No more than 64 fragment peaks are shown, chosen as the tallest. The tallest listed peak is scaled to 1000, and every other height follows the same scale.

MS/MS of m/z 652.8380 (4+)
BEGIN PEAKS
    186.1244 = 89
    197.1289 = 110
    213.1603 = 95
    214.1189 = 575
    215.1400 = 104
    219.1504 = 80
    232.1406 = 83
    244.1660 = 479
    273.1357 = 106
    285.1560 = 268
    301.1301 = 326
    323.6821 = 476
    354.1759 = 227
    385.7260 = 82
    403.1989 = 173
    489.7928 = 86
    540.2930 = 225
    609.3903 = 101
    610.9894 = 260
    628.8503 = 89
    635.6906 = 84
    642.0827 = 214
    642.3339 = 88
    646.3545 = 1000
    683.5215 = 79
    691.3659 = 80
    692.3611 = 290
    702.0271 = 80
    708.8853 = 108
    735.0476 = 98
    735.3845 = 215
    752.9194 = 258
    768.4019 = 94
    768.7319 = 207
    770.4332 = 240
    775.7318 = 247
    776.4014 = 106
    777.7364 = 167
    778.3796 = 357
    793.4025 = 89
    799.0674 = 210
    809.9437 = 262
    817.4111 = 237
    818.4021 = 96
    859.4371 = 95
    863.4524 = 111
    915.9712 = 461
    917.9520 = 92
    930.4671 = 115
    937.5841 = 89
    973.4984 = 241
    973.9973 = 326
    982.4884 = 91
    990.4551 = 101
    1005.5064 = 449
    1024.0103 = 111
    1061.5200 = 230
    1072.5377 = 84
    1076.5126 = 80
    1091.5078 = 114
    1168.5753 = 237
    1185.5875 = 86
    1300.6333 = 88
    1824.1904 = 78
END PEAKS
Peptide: [Carbamyl]-GLASYKDPDNPGRFSSVKPGTFPK
Confidence: good, 90%
Mods: carbamylation on the N-terminus
Chemical formula: C117H178N32O36
Calculated mass: 2607.3082 Da
Share of listed intensity explained: 50%
Cleavages seen: 9 of 23
Protein: Histone acetyltransferase KAT6B (KAT6B, Q8WYB5)
Position in protein: 67-90
Organism: Homo sapiens
Measured neutral mass: 2607.323 Da
Order taken from the database: G1-L2, S4-K6, P8-D9, P11-V17, P19-F22, P23-K24
Identified fragments: 244.1660 [y2 +PK] | 646.3545 [y6] | 323.6821 [y6 2+] | 752.9194 [y14 2+] | 809.9437 [y15 2+ +N] | 540.2930 [y15 3+] | 915.9712 [y17 2+ +PD] | 610.9894 [y17 3+] | 973.4984 [y18 2+ +D] | 799.0674 [y22 3+] | 214.1189 [b2 +[Carbamyl]-GL] | 285.1560 [b3 +A] | 778.3796 [b7] | 990.4551 [b9 +PD] | 917.9520 [b17 2+] | 354.1759 [b4-H2O] | 186.1244 [a2] | 403.1989 [int(PGTF)] | 973.9973 [y18 2+ M+1]

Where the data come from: Species sampled: Homo sapiens. Sample conditions: strain: U2OS; treatment: untreated; time: 0 h; extract: His10-SUMO-2 conjugate purification (denaturing). Proteolysis: trypsin. The data were collected using HCD fragmentation.